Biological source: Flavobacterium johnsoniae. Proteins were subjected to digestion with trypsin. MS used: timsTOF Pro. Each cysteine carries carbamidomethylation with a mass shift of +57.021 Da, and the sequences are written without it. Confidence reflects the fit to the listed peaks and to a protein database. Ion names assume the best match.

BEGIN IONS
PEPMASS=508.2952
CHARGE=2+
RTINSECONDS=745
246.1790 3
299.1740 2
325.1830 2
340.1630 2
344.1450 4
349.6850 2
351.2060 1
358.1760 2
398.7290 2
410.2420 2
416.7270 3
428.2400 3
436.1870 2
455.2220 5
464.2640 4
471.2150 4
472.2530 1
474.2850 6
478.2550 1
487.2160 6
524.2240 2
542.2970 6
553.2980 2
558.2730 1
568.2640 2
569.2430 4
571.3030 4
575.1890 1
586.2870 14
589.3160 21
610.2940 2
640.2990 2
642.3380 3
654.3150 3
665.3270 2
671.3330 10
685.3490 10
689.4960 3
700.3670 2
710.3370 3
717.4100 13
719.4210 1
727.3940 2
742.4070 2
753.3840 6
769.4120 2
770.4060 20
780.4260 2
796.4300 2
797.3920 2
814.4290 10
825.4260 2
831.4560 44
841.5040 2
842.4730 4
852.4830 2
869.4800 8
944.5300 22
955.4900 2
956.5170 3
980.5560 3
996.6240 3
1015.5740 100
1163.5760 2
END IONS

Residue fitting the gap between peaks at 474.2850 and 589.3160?
Taking the difference yields 115.0310, in agreement with aspartate (D), residue mass 115.0269.

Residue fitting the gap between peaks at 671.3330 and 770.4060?
Here the gap is 99.0730, a match for valine (V) with its residue mass of 99.0684.

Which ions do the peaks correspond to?
1015.5740 (parent) | 831.4560 (y7) | 944.5300 (y8) | 589.3160 (y5) | 770.4060 (b7) | 717.4100 (y6) | 671.3330 (b6) | 814.4290 (y7-NH3) | 869.4800 (b8) | 487.2160 (int NKDE) | 753.3840 (b7-NH3) | 542.2970 (b5) | 474.2850 (y4) | 571.3030 (y5-H2O) | 464.2640 (y8-NH3++) | 344.1450 (int DEV) | 654.3150 (b6-NH3) | 246.1790 (y2) | 742.4070 (a7) | 299.1740 (b3) | 410.2420 (b4-NH3)

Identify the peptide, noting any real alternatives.
ALNKDEVVK, 99%

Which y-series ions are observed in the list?
y2, y4, y5, y6, y7 and y8.

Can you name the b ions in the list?
b3, b5, b6, b7 and b8.

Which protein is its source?
cAMP-binding domain of CRP or a regulatory subunit of cAMP-dependent protein kinases (SAMN05444388_105278, A0A1M5P8Y2), residues 17 to 25.